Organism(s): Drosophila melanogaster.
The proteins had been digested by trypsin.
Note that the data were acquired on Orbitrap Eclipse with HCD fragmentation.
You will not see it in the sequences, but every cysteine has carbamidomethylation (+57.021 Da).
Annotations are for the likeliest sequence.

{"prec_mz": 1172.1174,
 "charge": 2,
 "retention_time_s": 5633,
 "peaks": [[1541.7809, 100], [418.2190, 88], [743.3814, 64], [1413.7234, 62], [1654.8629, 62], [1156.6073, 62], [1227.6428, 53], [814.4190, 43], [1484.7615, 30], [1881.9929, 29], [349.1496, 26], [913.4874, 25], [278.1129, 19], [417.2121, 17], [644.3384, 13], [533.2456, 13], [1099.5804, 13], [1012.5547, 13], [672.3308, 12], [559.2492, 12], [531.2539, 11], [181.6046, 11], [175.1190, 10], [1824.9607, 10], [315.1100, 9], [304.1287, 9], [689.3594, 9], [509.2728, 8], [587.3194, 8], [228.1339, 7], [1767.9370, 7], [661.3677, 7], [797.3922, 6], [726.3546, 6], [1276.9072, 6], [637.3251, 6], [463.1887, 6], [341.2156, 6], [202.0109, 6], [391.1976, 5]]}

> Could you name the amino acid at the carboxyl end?
The residue is arginine (R).

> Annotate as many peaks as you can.
y1: 175.12
internal LGG: 228.13
b2: 278.11
internal LGGI: 341.22
b3: 349.15
y3: 418.22
y4: 533.25
b6-NH3: 559.25
a7: 661.37
b7-NH3: 672.33
b7: 689.36
y6-NH3: 726.35
y6: 743.38
y7-NH3: 797.39
y7: 814.42
y8: 913.49
y9: 1012.55
y10: 1099.58
y11: 1156.61
y12: 1227.64
y13: 1413.72
y14: 1484.76
y15: 1541.78
y16: 1654.86
y17: 1767.94
y18: 1824.96
y19: 1881.99

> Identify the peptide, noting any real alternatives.
1) YNALGGILGAWAGSVVAPLDWGR | confident

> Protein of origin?
AT13969p (PIG-F, Q8MTV3), residues 176 to 198.

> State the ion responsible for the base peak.
m/z 1541.7809, ion y15, the last 15 residues (GAWAGSVVAPLDWGR), charge 1+.

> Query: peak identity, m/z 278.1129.
Identity of m/z 278.1129: b2 - the first 2 residues (YN), charge 1+.

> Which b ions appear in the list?
b2, b3 and b7.